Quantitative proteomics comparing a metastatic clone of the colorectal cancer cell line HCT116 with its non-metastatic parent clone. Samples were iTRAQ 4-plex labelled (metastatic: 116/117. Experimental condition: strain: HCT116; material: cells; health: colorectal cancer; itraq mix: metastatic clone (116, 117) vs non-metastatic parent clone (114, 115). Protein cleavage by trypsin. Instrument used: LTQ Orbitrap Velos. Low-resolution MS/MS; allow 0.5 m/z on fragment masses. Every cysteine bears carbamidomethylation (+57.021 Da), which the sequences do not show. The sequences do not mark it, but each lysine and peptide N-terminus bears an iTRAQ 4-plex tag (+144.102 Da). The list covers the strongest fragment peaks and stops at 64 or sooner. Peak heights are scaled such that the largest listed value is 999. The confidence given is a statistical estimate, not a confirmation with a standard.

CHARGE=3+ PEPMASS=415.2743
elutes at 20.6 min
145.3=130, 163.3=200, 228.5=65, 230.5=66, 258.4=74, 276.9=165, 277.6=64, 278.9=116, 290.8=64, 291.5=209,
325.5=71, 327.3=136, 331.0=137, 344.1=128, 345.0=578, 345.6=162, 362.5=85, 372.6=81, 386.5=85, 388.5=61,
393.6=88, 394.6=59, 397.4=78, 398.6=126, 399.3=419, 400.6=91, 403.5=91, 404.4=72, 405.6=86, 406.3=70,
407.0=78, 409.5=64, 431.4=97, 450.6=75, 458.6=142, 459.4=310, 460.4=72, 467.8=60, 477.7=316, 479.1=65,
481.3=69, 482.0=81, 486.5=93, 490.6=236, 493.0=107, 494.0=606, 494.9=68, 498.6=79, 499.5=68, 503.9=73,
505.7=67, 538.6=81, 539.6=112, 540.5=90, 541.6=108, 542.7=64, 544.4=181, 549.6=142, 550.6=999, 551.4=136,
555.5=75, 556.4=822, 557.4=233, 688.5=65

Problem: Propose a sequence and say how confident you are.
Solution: LSAKPPAK (prob. 0.95)

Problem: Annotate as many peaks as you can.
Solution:
  258.4 b1
  278.9 y4^2
  291.5 y1
  327.3 b2-18
  345.0 b4^2
  362.5 y2
  393.6 b5^2
  450.6 y6^2
  459.4 y3
  460.4 y3 13C
  477.7 b7^2
  494.0 y7^2
  556.4 y4
  557.4 y4 13C
  688.5 b4

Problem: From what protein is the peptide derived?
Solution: Non-histone chromosomal protein HMG-14 (HMGN1, P05114), residues 24 to 31.